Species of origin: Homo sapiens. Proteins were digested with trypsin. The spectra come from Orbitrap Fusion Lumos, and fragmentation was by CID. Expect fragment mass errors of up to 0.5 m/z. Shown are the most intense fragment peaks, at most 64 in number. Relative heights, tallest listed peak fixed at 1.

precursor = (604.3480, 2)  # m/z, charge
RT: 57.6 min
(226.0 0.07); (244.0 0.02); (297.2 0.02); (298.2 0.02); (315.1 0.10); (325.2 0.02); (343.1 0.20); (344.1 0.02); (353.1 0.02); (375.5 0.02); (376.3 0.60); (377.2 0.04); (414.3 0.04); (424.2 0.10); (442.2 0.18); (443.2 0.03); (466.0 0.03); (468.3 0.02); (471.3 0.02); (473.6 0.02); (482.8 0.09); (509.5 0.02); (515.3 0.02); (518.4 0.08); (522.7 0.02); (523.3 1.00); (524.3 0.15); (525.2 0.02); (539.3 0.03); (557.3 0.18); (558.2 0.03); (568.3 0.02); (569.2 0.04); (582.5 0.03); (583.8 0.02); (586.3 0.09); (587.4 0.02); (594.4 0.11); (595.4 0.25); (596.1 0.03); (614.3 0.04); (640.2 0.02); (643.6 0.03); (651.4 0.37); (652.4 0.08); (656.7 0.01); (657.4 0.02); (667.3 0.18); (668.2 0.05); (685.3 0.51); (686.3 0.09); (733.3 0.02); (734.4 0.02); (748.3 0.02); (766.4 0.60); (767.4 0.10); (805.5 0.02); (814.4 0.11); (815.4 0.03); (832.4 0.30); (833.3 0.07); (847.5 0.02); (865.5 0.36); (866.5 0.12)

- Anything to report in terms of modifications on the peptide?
  Affirmative: a TMT 6/10/11-plex tag on K10.

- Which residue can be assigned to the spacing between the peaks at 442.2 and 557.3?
  Observed difference: 115.1. Matching residue: aspartate (D). Residue mass: 115.0.

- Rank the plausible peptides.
  ATAVVDGAFK[TMT6plex]
Probability: 99%

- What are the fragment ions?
  376.3  y1
523.3  y2
594.4  y3
651.4  y4
766.4  y5
865.5  y6
482.8  y7(2+)
518.4  y8(2+)
343.1  b4
442.2  b5
557.3  b6
614.3  b7
685.3  b8
832.4  b9
748.3  y5-H2O
847.5  y6-H2O
226.0  b3-H2O
424.2  b5-H2O
539.3  b6-H2O
667.3  b8-H2O
814.4  b9-H2O
315.1  a4
414.3  a5
595.4  parent-H2O(2+)
377.2  y1 isotope
443.2  b5 isotope
524.3  y2 isotope
558.2  b6 isotope
652.4  y4 isotope
668.2  b8-H2O isotope
686.3  b8 isotope
767.4  y5 isotope
815.4  b9-H2O isotope
833.3  b9 isotope
866.5  y6 isotope

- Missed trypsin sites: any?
  Missed cleavages: none.